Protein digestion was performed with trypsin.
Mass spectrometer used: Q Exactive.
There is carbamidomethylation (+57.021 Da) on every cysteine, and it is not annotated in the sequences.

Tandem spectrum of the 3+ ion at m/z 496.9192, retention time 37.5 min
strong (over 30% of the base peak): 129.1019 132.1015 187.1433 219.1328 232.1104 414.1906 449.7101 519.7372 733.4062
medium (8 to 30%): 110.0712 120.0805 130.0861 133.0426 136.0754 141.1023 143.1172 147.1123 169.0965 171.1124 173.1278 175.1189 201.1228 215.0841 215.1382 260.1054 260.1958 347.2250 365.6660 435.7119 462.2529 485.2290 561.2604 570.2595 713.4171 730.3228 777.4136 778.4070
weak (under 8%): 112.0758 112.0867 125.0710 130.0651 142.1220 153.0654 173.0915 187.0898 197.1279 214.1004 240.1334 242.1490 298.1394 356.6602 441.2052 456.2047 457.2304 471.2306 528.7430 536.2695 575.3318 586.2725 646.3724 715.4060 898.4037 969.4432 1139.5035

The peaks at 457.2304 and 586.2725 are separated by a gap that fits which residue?
The residue matching the gap of 129.0421 is glutamate (E), residue mass 129.0426.

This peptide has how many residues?
Residue count: 14.

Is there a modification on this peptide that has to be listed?
The answer is no.

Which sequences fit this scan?
RYHESGPAASTLSI (very high)

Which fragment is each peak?
110.07 immonium H
112.09 immonium R-NH3
132.10 y1
136.08 immonium Y
201.12 y2-H2O
219.13 y2
240.13 PAA internal
356.66 b6-H2O 2+
365.67 b6 2+
414.19 b7 2+
449.71 b8 2+
457.23 b3
485.23 b9 2+
519.74 b10-H2O 2+
528.74 b10 2+
570.26 b11-H2O 2+
586.27 b4
730.32 b6
898.40 b8
969.44 b9
1139.50 b11-H2O
Likely interfering peptide: CVSALDSLK (2+, m/z 496.76): y1 147.11, b2 260.11, y2 260.20, y3 347.23, y4 462.25, y6 646.37, y7 733.41